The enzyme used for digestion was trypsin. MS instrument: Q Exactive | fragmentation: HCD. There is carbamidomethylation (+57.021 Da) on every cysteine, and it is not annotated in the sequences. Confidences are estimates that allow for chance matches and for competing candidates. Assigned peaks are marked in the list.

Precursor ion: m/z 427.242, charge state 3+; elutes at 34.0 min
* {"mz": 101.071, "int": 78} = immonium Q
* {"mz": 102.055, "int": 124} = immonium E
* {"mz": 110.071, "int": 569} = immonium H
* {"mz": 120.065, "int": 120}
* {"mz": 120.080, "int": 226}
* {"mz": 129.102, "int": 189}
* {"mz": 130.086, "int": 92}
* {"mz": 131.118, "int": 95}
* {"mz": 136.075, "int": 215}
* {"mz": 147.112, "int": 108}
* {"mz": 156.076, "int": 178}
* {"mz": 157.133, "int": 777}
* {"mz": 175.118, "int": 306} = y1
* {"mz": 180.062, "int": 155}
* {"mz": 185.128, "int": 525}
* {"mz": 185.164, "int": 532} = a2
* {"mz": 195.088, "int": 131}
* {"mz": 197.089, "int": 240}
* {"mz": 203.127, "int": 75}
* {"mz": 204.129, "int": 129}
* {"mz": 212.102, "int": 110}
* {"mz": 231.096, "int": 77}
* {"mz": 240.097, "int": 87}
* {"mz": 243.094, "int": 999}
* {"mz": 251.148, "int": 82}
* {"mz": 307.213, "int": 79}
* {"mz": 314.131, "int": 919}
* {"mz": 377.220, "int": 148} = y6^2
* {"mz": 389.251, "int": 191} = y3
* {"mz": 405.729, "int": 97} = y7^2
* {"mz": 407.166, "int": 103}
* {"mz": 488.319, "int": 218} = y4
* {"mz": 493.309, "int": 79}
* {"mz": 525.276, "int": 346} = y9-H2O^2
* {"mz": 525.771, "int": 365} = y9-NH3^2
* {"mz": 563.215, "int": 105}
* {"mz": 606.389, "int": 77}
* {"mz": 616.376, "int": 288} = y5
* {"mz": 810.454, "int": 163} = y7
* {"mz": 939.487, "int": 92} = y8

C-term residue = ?
The residue is arginine (R).

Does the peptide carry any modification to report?
No, nothing to report.

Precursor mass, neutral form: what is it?
The value is 1278.704 Da, the product of (m/z − 1.00728) and 3.

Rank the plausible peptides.
VLQEGHQVTLR
Confidence: 99%

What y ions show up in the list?
y1, y3, y4, y5, y6, y7 and y8.